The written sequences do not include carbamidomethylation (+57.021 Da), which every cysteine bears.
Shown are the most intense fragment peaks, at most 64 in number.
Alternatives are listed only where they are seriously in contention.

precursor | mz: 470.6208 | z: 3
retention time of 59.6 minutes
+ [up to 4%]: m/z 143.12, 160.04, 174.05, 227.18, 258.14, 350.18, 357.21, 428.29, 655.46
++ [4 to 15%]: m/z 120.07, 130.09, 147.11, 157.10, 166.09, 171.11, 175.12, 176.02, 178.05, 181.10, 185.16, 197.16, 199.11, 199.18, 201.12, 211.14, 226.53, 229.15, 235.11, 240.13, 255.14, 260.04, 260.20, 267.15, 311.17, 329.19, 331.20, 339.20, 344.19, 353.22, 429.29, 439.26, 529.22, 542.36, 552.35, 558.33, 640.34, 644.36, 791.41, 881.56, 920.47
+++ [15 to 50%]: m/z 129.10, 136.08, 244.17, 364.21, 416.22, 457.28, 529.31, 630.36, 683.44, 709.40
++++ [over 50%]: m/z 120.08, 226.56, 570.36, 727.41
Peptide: KGGTLILPTLSGPR 0.50; or KGGTLIIPTLSGPR 0.50
Observed mass: 1408.841 Da
Ion assignments, assuming the first:
y7: 727.41
b6: 570.36
y4: 416.22
b5: 457.28
y6: 630.36
y7-H2O: 709.40
y5: 529.31
y7++: 364.21
b7: 683.44
a6: 542.36
y3: 329.19
b5-H2O: 439.26
internal PT-CO: 171.11
internal PT-H2O: 181.10
internal PT: 199.11
b6-H2O: 552.35
y1: 175.12
y2-NH3: 255.14
internal LP: 211.14
internal LS: 201.12
b9: 881.56
internal LI-CO: 199.18
b4: 344.19
internal LI: 227.18
internal LSG: 258.14

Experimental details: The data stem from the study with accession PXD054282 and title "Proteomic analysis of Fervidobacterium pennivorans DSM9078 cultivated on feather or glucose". The sample is from Fervidobacterium pennivorans DSM 9078. Sample conditions: strain: DSM 9078; genome: CP003260. The proteins had been digested by trypsin. The instrument was Orbitrap Exploris 480.